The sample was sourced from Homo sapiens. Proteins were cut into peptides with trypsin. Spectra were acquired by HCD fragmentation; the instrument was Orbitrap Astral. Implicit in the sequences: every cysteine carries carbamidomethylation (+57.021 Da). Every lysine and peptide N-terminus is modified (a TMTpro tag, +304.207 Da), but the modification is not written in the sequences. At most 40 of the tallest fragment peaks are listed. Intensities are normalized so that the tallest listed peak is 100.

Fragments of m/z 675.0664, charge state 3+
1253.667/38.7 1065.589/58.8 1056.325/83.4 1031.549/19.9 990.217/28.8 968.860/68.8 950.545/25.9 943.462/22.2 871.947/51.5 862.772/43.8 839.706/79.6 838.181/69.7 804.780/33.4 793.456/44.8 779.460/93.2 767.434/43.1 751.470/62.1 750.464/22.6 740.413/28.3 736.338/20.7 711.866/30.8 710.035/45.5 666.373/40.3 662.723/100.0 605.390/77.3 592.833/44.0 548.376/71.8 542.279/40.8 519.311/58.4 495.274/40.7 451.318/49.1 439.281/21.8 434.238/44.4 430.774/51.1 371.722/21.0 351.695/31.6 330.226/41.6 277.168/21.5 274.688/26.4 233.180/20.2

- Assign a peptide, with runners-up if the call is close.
  VDFILQPLGMGPK - 99%

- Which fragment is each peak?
  - y2++, 274.688
- y1, 451.318
- b2, 519.311
- y2, 548.376
- y3, 605.390
- b3, 666.373
- b4, 779.460
- y5, 793.456

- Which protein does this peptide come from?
  Carboxypeptidase Z (CPZ, Q66K79), residues 577 to 589.

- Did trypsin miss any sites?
  None.

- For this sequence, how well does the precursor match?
  The mass error is -2.9 ppm, as the calculated m/z is 675.0684.